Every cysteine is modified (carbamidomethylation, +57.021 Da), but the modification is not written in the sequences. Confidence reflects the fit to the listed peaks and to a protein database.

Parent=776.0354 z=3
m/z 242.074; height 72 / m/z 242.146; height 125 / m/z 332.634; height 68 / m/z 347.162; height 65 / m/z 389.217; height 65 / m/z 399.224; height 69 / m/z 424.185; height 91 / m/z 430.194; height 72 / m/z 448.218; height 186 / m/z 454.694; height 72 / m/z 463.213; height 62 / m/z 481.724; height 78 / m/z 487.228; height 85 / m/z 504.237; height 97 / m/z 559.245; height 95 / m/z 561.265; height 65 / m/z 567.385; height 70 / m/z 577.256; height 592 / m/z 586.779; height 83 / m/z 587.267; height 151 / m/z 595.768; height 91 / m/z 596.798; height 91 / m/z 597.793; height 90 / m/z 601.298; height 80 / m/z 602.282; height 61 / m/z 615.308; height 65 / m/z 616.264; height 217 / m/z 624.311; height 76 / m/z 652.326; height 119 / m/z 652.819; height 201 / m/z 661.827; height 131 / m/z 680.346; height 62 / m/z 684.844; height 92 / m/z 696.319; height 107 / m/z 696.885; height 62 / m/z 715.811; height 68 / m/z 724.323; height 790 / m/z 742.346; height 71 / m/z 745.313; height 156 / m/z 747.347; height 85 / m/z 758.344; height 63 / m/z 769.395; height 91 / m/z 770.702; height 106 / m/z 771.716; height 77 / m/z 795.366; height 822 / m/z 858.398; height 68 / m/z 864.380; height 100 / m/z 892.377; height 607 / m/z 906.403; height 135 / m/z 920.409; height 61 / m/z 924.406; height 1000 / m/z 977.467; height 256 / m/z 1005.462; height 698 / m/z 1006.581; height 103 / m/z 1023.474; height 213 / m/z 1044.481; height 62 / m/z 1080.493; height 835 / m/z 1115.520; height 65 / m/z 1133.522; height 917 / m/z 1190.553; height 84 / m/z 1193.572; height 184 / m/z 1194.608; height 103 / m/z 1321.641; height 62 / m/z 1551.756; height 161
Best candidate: GSDRAEEFLQLGVEAFETGDR
How sure: firm, 99%
PTMs: none; Elemental formula: C99H152N28O37; Mass error: -1.3 ppm; Intensity explained: 73%; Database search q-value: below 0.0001; Taxon: Caulobacter vibrioides; Precursor neutral mass: 2325.084 Da
Fragment annotation:
m/z 242.074; height 72; ion b3-H2O / m/z 242.146; height 125; ion none / m/z 332.634; height 68; ion none / m/z 347.162; height 65; ion y3 / m/z 389.217; height 65; ion internal-FLQ / m/z 399.224; height 69; ion internal-LGVE / m/z 424.185; height 91; ion none / m/z 430.194; height 72; ion none / m/z 448.218; height 186; ion y4 / m/z 454.694; height 72; ion none / m/z 463.213; height 62; ion none / m/z 481.724; height 78; ion none / m/z 487.228; height 85; ion b5 / m/z 504.237; height 97; ion none / m/z 559.245; height 95; ion y5-H2O / m/z 561.265; height 65; ion none / m/z 567.385; height 70; ion none / m/z 577.256; height 592; ion y5 / m/z 586.779; height 83; ion none / m/z 587.267; height 151; ion none / m/z 595.768; height 91; ion none / m/z 596.798; height 91; ion none / m/z 597.793; height 90; ion none / m/z 601.298; height 80; ion none / m/z 602.282; height 61; ion none / m/z 615.308; height 65; ion none / m/z 616.264; height 217; ion b6 / m/z 624.311; height 76; ion none / m/z 652.326; height 119; ion b12++ / m/z 652.819; height 201; ion y12-NH3++ / m/z 661.827; height 131; ion none / m/z 680.346; height 62; ion none / m/z 684.844; height 92; ion none / m/z 696.319; height 107; ion none / m/z 696.885; height 62; ion none / m/z 715.811; height 68; ion none / m/z 724.323; height 790; ion y6 / m/z 742.346; height 71; ion none / m/z 745.313; height 156; ion b7 / m/z 747.347; height 85; ion none / m/z 758.344; height 63; ion none / m/z 769.395; height 91; ion none / m/z 770.702; height 106; ion none / m/z 771.716; height 77; ion none / m/z 795.366; height 822; ion y7 / m/z 858.398; height 68; ion none / m/z 864.380; height 100; ion a8 / m/z 892.377; height 607; ion b8 / m/z 906.403; height 135; ion y8-H2O / m/z 920.409; height 61; ion none / m/z 924.406; height 1000; ion y8 / m/z 977.467; height 256; ion a9 / m/z 1005.462; height 698; ion b9 / m/z 1006.581; height 103; ion none / m/z 1023.474; height 213; ion y9 / m/z 1044.481; height 62; ion none / m/z 1080.493; height 835; ion y10 / m/z 1115.520; height 65; ion b10-H2O / m/z 1133.522; height 917; ion b10 / m/z 1190.553; height 84; ion none / m/z 1193.572; height 184; ion y11 / m/z 1194.608; height 103; ion none / m/z 1321.641; height 62; ion y12 / m/z 1551.756; height 161; ion none

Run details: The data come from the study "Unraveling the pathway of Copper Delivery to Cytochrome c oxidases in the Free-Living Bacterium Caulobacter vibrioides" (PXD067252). The sample originates from Caulobacter vibrioides NA1000. The sample: strain: NA1000; material: whole cells. The peptides come from proteins digested with trypsin. Measured on timsTOF Pro.